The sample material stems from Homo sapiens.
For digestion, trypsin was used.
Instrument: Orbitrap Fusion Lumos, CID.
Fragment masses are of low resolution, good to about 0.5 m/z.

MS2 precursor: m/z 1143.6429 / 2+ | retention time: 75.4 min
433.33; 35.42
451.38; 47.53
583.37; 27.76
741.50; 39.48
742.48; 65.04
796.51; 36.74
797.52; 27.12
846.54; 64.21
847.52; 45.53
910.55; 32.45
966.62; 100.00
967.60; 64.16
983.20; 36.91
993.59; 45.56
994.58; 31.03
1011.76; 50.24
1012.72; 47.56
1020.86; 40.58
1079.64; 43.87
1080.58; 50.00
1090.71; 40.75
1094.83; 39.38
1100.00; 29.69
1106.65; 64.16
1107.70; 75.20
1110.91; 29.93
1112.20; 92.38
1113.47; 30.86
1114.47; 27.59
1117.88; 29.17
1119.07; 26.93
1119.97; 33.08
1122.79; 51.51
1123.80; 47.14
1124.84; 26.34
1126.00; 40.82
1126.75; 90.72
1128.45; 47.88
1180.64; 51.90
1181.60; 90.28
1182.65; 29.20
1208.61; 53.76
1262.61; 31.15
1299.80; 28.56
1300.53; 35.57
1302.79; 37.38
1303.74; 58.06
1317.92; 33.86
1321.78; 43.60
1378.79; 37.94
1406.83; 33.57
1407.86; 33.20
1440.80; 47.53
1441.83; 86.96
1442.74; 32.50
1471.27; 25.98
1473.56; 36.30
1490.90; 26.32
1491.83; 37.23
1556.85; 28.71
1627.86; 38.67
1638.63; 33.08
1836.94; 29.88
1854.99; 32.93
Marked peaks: b1 at 433.33; y1 at 451.38; y4 at 796.51; b5 at 846.54; y6 at 966.62; y6 iso1 at 967.60; b6 at 993.59; b6 iso1 at 994.58; y7 at 1079.64; b7 at 1106.65; y8 at 1180.64; b9-H2O at 1302.79; y10 at 1440.80; b11 at 1490.90; y14-NH3 at 1836.94
Sequence: [+304.2071]-QVQADFITLGLSEEK[+304.2071]
Match probability: 0.99
Runners-up: n/a
Calculated mass: 2285.2764 Da; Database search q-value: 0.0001; From protein: COMM domain-containing protein 7 (COMMD7, Q86VX2); Location: 91-105; Taxon: Homo sapiens